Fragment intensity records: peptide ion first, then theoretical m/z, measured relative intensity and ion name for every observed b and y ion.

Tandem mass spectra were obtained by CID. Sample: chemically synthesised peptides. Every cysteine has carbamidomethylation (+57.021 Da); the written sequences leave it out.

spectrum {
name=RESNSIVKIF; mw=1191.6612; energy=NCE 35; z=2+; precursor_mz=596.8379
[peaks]
279.170|0.049 "y2"
286.151|0.004 "b2"
287.633|0.002 "b5²⁺"
310.213|0.001 "y5²⁺"
344.175|0.007 "b6²⁺"
373.183|0.002 "b3"
393.709|0.010 "b7²⁺"
407.265|0.059 "y3"
454.266|0.002 "y8²⁺"
457.756|0.016 "b8²⁺"
487.226|0.006 "b4"
514.298|1.000 "b9²⁺"
518.787|0.001 "y9²⁺"
574.258|0.039 "b5"
619.418|0.001 "y5"
687.342|0.151 "b6"
706.450|0.002 "y6"
786.410|0.475 "b7"
820.493|0.001 "y7"
907.525|0.004 "y8"
914.505|0.260 "b8"
1027.589|0.002 "b9"
1036.567|0.002 "y9"
}

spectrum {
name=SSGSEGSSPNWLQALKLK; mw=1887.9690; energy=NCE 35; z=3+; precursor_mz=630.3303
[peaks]
194.650|0.001 "y3²⁺"
232.093|0.010 "b3"
251.192|0.001 "y4²⁺"
260.197|0.008 "y2"
319.125|0.032 "b4"
350.739|0.002 "y6²⁺"
388.292|0.008 "y3"
407.281|0.005 "y7²⁺"
448.167|0.071 "b5"
500.321|0.005 "y8²⁺"
501.376|0.005 "y4"
505.189|0.011 "b6"
557.343|0.005 "y9²⁺"
572.413|0.082 "y5"
592.221|0.013 "b7"
605.869|0.068 "y10²⁺"
649.385|0.117 "y11²⁺"
679.253|0.004 "b8"
692.901|0.156 "y12²⁺"
700.472|0.016 "y6"
721.412|1.000 "y13²⁺"
776.306|0.001 "b9"
785.933|0.458 "y14²⁺"
813.556|0.009 "y7"
829.449|0.260 "y15²⁺"
857.960|0.916 "y16²⁺"
871.939|0.004 "b17²⁺"
901.476|0.017 "y17²⁺"
999.635|0.001 "y8"
1076.428|0.002 "b11"
1113.678|0.001 "y9"
1189.512|0.001 "b12"
1210.731|0.003 "y10"
1501.692|0.001 "b15"
}

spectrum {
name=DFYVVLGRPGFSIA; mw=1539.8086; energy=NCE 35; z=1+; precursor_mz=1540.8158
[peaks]
426.166|0.001 "b3"
437.239|0.001 "y4"
494.261|0.001 "y5"
525.234|0.025 "b4"
591.314|0.051 "y6"
624.303|0.023 "b5"
737.387|0.011 "b6"
747.415|0.009 "y7"
794.408|0.004 "b7"
804.436|0.016 "y8"
917.520|0.015 "y9"
950.509|0.103 "b8"
1016.589|0.016 "y10"
1047.562|0.002 "b9"
1104.584|0.010 "b10"
1115.657|0.016 "y11"
1251.652|0.013 "b11"
1278.720|0.027 "y12"
1338.684|0.041 "b12"
1425.789|1.000 "y13"
1451.768|0.049 "b13"
}

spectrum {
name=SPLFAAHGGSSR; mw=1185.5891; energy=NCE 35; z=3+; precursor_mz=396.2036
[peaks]
131.579|0.001 "y2²⁺"
175.095|0.003 "y3²⁺"
175.119|0.003 "y1"
185.092|0.078 "b2"
203.606|0.001 "y4²⁺"
232.117|0.001 "y5²⁺"
262.151|0.007 "y2"
298.176|0.078 "b3"
300.646|0.057 "y6²⁺"
336.165|0.058 "y7²⁺"
349.183|0.011 "y3"
371.683|0.260 "y8²⁺"
391.203|0.001 "b8²⁺"
406.204|0.014 "y4"
419.714|0.004 "b9²⁺"
445.217|0.855 "y9²⁺"
445.245|0.855 "b4"
463.226|0.099 "y5"
463.230|0.099 "b10²⁺"
501.759|1.000 "y10²⁺"
506.746|0.008 "b11²⁺"
516.282|0.011 "b5"
550.286|0.039 "y11²⁺"
587.319|0.012 "b6"
600.285|0.017 "y6"
671.322|0.008 "y7"
724.378|0.001 "b7"
742.359|0.009 "y8"
838.421|0.001 "b9"
889.427|0.001 "y9"
925.453|0.001 "b10"
1002.512|0.001 "y10"
}

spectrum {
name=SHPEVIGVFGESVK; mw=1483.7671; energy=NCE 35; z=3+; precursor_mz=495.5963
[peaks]
147.113|0.008 "y1"
167.110|0.002 "y3²⁺"
225.098|0.008 "b2"
226.100|0.002 "b4²⁺"
231.632|0.001 "y4²⁺"
246.181|0.009 "y2"
260.142|0.003 "y5²⁺"
275.635|0.004 "b5²⁺"
322.151|0.001 "b3"
332.177|0.087 "b6²⁺"
333.676|0.397 "y6²⁺"
360.687|0.099 "b7²⁺"
383.211|0.119 "y7²⁺"
410.222|1.000 "b8²⁺"
411.721|0.175 "y8²⁺"
451.194|0.018 "b4"
462.256|0.071 "y4"
468.263|0.061 "y9²⁺"
483.756|0.527 "b9²⁺"
512.267|0.058 "b10²⁺"
517.798|0.010 "y10²⁺"
519.277|0.723 "y5"
550.262|0.124 "b5"
576.788|0.044 "b11²⁺"
582.319|0.003 "y11²⁺"
620.304|0.043 "b12²⁺"
630.845|0.024 "y12²⁺"
663.346|0.176 "b6"
666.346|0.805 "y6"
669.838|0.073 "b13²⁺"
699.375|0.002 "y13²⁺"
720.367|0.265 "b7"
765.414|0.042 "y7"
819.436|0.317 "b8"
822.436|0.127 "y8"
935.520|0.001 "y9"
966.504|0.001 "b9"
1034.588|0.001 "y10"
1239.600|0.001 "b12"
}

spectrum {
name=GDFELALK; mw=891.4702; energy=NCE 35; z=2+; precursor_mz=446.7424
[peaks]
147.113|0.167 "y1"
173.056|0.230 "b2"
260.197|0.296 "y2"
287.184|0.001 "y5²⁺"
320.124|0.129 "b3"
331.234|0.314 "y3"
360.718|0.955 "y6²⁺"
418.232|0.069 "y7²⁺"
444.318|0.001 "y4"
449.167|0.001 "b4"
562.251|0.144 "b5"
573.361|0.440 "y5"
633.288|0.191 "b6"
720.429|1.000 "y6"
746.372|0.318 "b7"
}

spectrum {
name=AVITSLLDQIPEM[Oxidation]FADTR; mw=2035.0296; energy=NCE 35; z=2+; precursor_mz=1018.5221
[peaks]
284.197|0.001 "b3"
385.245|0.004 "b4"
391.194|0.018 "y3"
462.231|0.010 "y4"
472.277|0.008 "b5"
548.261|0.011 "y9²⁺"
585.361|0.032 "b6"
609.299|0.041 "y5"
612.290|0.008 "y10²⁺"
698.445|0.060 "b7"
726.345|0.007 "y12²⁺"
756.334|0.030 "y6"
813.472|0.054 "b8"
826.403|0.012 "y14²⁺"
876.927|0.012 "y15²⁺"
885.377|0.022 "y7"
933.469|0.042 "y16²⁺"
941.530|0.145 "b9"
982.430|1.000 "y8"
1054.614|0.427 "b10"
1095.514|0.127 "y9"
1151.667|0.006 "b11"
1223.573|0.053 "y10"
1280.710|0.009 "b12"
1338.599|0.110 "y11"
1427.745|0.021 "b13"
1451.683|0.050 "y12"
1564.768|0.015 "y13"
1574.813|0.012 "b14"
1645.851|0.025 "b15"
1651.800|0.009 "y14"
1752.847|0.003 "y15"
1760.878|0.009 "b16"
1861.925|0.016 "b17"
}

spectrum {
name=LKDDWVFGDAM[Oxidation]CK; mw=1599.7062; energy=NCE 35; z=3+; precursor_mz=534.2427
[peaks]
179.110|0.002 "b3²⁺"
227.593|0.007 "y3²⁺"
242.186|0.021 "b2"
263.112|0.015 "y4²⁺"
307.143|0.042 "y2"
320.625|0.062 "y5²⁺"
329.663|0.015 "b5²⁺"
349.136|0.198 "y6²⁺"
357.213|0.025 "b3"
379.198|0.358 "b6²⁺"
422.670|1.000 "y7²⁺"
452.732|0.480 "b7²⁺"
454.179|0.117 "y3"
472.204|0.118 "y8²⁺"
472.240|0.118 "b4"
481.243|0.151 "b8²⁺"
525.216|0.409 "y4"
565.244|0.027 "y9²⁺"
574.275|0.080 "b10²⁺"
622.757|0.009 "y10²⁺"
640.243|0.251 "y5"
647.792|0.067 "b11²⁺"
658.320|0.141 "b5"
680.271|0.028 "y11²⁺"
697.264|0.708 "y6"
727.808|0.049 "b12²⁺"
744.318|0.020 "y12²⁺"
757.388|0.699 "b6"
844.333|0.489 "y7"
904.456|0.113 "b7"
943.401|0.002 "y8"
961.478|0.017 "b8"
1076.505|0.004 "b9"
}

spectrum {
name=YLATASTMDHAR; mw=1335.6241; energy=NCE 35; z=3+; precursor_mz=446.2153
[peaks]
175.119|0.004 "y1"
192.111|0.001 "y3²⁺"
246.156|0.009 "y2"
277.155|0.139 "b2"
315.145|0.001 "y5²⁺"
348.192|0.023 "b3"
365.669|0.008 "y6²⁺"
383.215|0.005 "y3"
409.185|0.023 "y7²⁺"
449.239|0.001 "b4"
495.227|0.060 "y9²⁺"
498.242|0.007 "y4"
520.277|0.006 "b5"
530.746|1.000 "y10²⁺"
546.245|0.002 "b10²⁺"
587.288|0.070 "y11²⁺"
607.309|0.002 "b6"
629.282|0.008 "y5"
708.356|0.002 "b7"
730.330|0.004 "y6"
817.362|0.004 "y7"
888.399|0.002 "y8"
954.424|0.001 "b9"
989.447|0.001 "y9"
1060.484|0.001 "y10"
}

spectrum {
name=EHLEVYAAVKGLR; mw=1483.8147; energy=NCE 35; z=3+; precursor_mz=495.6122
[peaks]
173.116|0.002 "y3²⁺"
175.119|0.017 "y1"
237.163|0.004 "y4²⁺"
255.121|0.002 "b4²⁺"
267.109|0.091 "b2"
286.698|0.005 "y5²⁺"
288.203|0.008 "y2"
322.216|0.028 "y6²⁺"
345.224|0.109 "y3"
357.735|0.026 "y7²⁺"
380.193|0.054 "b3"
386.187|0.005 "b6²⁺"
421.706|0.016 "b7²⁺"
439.266|0.199 "y8²⁺"
457.224|0.037 "b8²⁺"
473.319|0.086 "y4"
506.759|0.006 "b9²⁺"
509.235|0.008 "b4"
553.322|0.451 "y10²⁺"
572.388|0.038 "y5"
599.317|0.011 "b11²⁺"
608.304|0.006 "b5"
609.864|1.000 "y11²⁺"
643.425|0.041 "y6"
655.859|0.026 "b12²⁺"
678.393|0.037 "y12²⁺"
714.462|0.012 "y7"
771.367|0.018 "b6"
842.404|0.024 "b7"
877.525|0.013 "y8"
913.441|0.012 "b8"
976.594|0.010 "y9"
1012.510|0.015 "b9"
}

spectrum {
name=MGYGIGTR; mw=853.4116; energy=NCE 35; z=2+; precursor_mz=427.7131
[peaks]
175.119|0.023 "y1"
189.069|0.179 "b2"
252.150|0.001 "y5²⁺"
276.167|0.045 "y2"
333.188|1.000 "y3"
352.133|0.316 "b3"
362.193|0.006 "y7²⁺"
409.154|0.132 "b4"
446.272|0.239 "y4"
503.294|0.717 "y5"
522.238|0.350 "b5"
579.260|0.016 "b6"
666.357|0.505 "y6"
680.307|0.012 "b7"
723.378|0.699 "y7"
}

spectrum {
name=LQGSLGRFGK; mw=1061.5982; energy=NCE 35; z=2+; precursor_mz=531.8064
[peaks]
204.134|0.013 "y2"
242.150|0.184 "b2"
299.171|0.035 "b3"
339.208|0.004 "y6²⁺"
351.203|0.050 "y3"
382.724|0.005 "y7²⁺"
386.203|0.019 "b4"
411.235|0.133 "y8²⁺"
430.243|0.002 "b8²⁺"
458.754|0.010 "b9²⁺"
475.264|0.239 "y9²⁺"
499.287|0.027 "b5"
507.304|0.024 "y4"
556.309|0.001 "b6"
564.325|0.193 "y5"
677.409|0.105 "y6"
712.410|0.058 "b7"
764.441|0.088 "y7"
821.463|1.000 "y8"
859.478|0.034 "b8"
916.500|0.048 "b9"
949.521|0.011 "y9"
}